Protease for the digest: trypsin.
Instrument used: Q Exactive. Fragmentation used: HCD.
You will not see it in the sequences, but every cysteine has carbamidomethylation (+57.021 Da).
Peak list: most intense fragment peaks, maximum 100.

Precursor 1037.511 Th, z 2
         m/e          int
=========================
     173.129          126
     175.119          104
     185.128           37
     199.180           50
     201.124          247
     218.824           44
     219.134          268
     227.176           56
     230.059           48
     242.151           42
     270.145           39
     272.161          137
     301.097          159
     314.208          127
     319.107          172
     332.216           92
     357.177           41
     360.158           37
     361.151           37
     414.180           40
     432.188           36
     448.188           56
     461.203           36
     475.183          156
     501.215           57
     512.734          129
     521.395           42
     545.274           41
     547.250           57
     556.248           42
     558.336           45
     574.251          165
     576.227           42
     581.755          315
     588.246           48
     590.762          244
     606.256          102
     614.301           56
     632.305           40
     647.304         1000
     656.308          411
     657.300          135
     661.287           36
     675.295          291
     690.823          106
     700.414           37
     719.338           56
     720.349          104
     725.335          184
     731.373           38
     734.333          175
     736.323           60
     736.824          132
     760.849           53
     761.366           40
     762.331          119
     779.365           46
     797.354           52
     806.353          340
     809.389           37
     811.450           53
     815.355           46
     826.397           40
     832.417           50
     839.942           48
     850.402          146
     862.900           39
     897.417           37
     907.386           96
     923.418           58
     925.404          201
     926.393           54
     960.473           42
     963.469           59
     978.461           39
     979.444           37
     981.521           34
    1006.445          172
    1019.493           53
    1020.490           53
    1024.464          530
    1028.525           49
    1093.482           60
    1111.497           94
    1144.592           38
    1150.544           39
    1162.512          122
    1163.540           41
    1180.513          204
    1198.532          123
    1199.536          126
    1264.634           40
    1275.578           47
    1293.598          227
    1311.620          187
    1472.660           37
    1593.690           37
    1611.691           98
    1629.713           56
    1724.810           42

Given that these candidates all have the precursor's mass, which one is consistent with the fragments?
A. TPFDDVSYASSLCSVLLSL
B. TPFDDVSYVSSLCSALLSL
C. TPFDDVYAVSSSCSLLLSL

Final answer: B, TPFDDVSYVSSLCSALLSL.

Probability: 0.98
Marked peaks: y2-H2O = 201.12, y2 = 219.13, int. SAL = 272.16, int. CSA-H2O = 301.10, y3-H2O = 314.21, int. CSA = 319.11, y3 = 332.22, int. PFD = 360.16, int. SSLC = 448.19, b4 = 461.20, int. PFDD = 475.18, int. PFDDV = 574.25, b5 = 576.23, a6 = 647.30, b6-H2O = 657.30, int. PFDDVS = 661.29, b6 = 675.30, a7 = 734.33, b7 = 762.33, b8-H2O = 907.39, b8 = 925.40, b9-H2O = 1006.45, b9 = 1024.46, b10-H2O = 1093.48, b10 = 1111.50, b11-H2O = 1180.51, b11 = 1198.53, b11 M+1 = 1199.54, b12-H2O = 1293.60, b12 = 1311.62, b15-H2O = 1611.69, b15 = 1629.71, b16-H2O = 1724.81